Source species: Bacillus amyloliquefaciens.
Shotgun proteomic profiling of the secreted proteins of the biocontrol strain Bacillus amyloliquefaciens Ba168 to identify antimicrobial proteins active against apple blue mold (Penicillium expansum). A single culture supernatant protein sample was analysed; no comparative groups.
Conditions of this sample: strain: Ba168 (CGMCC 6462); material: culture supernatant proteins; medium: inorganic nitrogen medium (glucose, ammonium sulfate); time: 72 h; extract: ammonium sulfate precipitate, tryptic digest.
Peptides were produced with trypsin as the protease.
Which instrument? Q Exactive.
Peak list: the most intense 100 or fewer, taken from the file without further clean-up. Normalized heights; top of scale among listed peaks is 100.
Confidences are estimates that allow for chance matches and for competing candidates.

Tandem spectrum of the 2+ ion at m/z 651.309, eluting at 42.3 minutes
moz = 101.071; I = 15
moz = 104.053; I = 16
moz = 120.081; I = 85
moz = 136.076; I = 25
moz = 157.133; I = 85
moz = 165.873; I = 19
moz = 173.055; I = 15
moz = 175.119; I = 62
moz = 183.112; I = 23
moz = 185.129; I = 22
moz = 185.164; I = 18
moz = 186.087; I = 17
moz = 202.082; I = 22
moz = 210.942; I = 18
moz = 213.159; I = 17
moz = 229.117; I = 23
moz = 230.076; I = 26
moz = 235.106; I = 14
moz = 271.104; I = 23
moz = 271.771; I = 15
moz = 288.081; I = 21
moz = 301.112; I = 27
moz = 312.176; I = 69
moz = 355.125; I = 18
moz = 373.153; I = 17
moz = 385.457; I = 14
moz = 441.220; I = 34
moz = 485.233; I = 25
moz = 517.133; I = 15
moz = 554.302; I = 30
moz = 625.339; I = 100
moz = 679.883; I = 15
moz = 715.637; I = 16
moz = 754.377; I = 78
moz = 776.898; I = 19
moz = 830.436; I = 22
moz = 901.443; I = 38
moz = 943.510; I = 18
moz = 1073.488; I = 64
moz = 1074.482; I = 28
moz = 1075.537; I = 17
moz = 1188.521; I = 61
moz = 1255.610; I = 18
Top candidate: LDGDFEAIEHR - high
Modified residues: none
Molecular formula: C56H84N16O20
Theoretical neutral mass: 1300.6048 Da
Share of listed intensity explained: 62%
Bonds covered: 9 of 10
From protein: DinB family protein (PV946_11070, A0AAP4DIF5)
Protein positions: 77-87
Taxon: Bacillus amyloliquefaciens
Precursor neutral mass: 1300.603 Da
Fragment ions: 175.119 is y1+; 312.176 is y2+; 441.220 is y3+; 554.302 is y4+; 625.339 is y5+; 754.377 is y6+; 901.443 is y7+; 1073.488 is y9+; 1188.521 is y10+; 229.117 is b2+; 157.133 is internal-AI-CO; 173.055 is internal-DG; 185.129 is internal-AI; 288.081 is internal-DGD; 120.081 is Imm-F; 1074.482 is y9+ iso1